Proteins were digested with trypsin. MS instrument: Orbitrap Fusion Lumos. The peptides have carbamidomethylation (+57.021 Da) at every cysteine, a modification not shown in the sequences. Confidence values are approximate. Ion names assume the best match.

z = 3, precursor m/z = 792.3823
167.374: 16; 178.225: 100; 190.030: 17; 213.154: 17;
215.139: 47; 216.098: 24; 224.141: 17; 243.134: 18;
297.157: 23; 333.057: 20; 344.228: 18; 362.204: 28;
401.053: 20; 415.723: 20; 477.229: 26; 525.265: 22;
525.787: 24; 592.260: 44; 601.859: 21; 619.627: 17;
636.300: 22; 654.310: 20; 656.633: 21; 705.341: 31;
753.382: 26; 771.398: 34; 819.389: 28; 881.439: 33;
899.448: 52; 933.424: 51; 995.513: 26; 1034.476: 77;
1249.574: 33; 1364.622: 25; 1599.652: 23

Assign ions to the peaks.
362.204 is y3 +NTK | 477.229 is y4 +D | 592.260 is y5 +D | 705.341 is y6 +L | 819.389 is y7 +N | 933.424 is y8 +N | 1034.476 is y9 +T | 1249.574 is y11 +SQ | 243.134 is b2 +EI | 771.398 is b7 | 899.448 is b8 +Q | 525.265 is b5-H2O | 654.310 is b6-H2O | 753.382 is b7-H2O | 881.439 is b8-H2O | 995.513 is b9-NH3 | 215.139 is a2 | 216.098 is internal SQ

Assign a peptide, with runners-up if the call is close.
EIGKDEVQINSQTNNLDDNTK - near certain